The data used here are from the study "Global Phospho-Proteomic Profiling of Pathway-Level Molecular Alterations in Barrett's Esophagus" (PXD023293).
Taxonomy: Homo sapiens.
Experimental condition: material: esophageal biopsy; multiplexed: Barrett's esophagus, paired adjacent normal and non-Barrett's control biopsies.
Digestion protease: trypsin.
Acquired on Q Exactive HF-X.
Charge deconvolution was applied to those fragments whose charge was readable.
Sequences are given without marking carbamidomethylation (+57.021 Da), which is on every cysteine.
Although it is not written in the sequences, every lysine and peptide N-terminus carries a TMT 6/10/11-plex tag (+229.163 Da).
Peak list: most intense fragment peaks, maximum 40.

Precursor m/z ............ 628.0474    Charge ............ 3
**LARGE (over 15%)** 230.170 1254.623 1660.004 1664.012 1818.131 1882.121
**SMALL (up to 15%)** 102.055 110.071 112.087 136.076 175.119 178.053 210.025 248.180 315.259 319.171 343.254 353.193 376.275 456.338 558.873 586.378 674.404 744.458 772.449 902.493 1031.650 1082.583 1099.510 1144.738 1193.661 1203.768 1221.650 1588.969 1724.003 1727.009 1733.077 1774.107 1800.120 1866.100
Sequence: TTIKEISM[+15.9949]QK - 90%
Molecular formula: C74[13C]12H151N16[15N]3O24S; Matched intensity: 22%; Backbone bonds with an ion: 3 of 9; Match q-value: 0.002; Protein match: Desmoplakin (DSP, P15924); Protein positions: 1219-1228; Organism: Homo sapiens
Fragment assignments: 376.275 is y1; 1031.650 is b5; 1144.738 is b6; 674.404 is y4-CH4SO; 1882.121 is precursor; 102.055 is Imm-E; 230.170 is cleaved tag